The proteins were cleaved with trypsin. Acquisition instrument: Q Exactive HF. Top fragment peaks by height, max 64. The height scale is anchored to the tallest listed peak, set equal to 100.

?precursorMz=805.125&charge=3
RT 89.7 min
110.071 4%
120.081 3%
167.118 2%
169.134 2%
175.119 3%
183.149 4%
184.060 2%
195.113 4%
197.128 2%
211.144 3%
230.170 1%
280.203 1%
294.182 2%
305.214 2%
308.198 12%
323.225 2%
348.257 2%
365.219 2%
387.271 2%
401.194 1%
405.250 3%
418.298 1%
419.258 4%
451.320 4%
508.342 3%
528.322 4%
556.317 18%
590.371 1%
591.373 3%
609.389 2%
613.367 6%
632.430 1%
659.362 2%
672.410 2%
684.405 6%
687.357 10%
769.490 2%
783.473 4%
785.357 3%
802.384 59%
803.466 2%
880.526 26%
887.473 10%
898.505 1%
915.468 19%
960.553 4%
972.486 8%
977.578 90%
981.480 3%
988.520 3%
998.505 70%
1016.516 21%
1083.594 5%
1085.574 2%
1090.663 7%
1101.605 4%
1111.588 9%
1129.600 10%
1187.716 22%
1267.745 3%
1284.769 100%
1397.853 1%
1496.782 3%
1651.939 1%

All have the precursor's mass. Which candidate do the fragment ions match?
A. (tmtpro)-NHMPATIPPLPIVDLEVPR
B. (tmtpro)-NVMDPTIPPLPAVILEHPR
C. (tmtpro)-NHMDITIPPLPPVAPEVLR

C, sequence (tmtpro)-NHMDITIPPLPPVAPEVLR. Number of matched b and y ions: 5 for A, 2 for B and 18 for C.

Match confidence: high, 99%
Peak identities: 175.119 is y1+ +R; 387.271 is y3+ +VL; 613.367 is y5+ +PE; 684.405 is y6+ +A; 783.473 is y7+ +V; 880.526 is y8+ +P; 977.578 is y9+ +P; 1090.663 is y10+ +L; 1187.716 is y11+ +P; 1284.769 is y12+ +P; 1397.853 is y13+ +I; 419.258 is b1+ +(tmtpro)-N; 556.317 is b2+ +H; 687.357 is b3+ +M; 802.384 is b4+ +D; 915.468 is b5+ +I; 1016.516 is b6+ +T; 1129.600 is b7+ +I; 960.553 is y9-NH3+; 1267.745 is y12-NH3+; 785.357 is b4-NH3+; 998.505 is b6-H2O+; 1111.588 is b7-H2O+; 528.322 is a2+; 659.362 is a3+; 887.473 is a5+; 988.520 is a6+; 1101.605 is a7+; 167.118 is internal-PP-CO; 169.134 is internal-PV-CO; 183.149 is internal-IP-CO; 195.113 is internal-PP; 197.128 is internal-PV; 211.144 is internal-IP; 294.182 is internal-PPV; 308.198 is internal-IPP; 365.219 is internal-PPVA; 405.250 is internal-PPLP; 110.071 is imm. H; 305.214 is cleaved tag